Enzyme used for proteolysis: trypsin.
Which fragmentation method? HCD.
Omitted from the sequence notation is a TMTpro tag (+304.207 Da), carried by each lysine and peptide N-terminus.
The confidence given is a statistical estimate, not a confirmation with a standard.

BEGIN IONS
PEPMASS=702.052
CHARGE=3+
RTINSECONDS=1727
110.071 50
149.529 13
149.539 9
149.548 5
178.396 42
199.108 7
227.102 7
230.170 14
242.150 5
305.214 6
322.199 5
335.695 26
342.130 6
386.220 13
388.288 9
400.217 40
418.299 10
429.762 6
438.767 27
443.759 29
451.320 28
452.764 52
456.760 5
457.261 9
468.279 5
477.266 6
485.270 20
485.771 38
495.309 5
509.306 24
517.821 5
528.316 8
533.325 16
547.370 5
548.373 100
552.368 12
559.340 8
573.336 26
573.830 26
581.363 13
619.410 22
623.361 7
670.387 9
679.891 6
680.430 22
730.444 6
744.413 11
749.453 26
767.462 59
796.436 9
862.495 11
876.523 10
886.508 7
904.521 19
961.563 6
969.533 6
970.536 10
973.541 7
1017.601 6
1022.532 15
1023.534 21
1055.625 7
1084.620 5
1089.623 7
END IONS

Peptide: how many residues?
Residue count: 13.

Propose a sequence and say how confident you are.
LDHELGIPEDETK (secure)

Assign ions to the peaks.
y1 (451.32) | y2 (552.37) | y4 (796.44) | y6 (1022.53) | b1 (418.30) | b2 (533.33) | b3 (670.39) | b3(2+) (335.70) | b4(2+) (400.22) | b5(2+) (456.76) | b6 (969.53) | b6(2+) (485.27) | int(PED) (342.13) | imm(H) (110.07) | cleaved tag (305.21)

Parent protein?
Isopentenyl-diphosphate delta-isomerase (IDI1, P15496), residues 170 to 182.

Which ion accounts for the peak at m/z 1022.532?
The peak at m/z 1022.532 comes from y6, that is, the last 6 residues (PEDETK), charge 1+.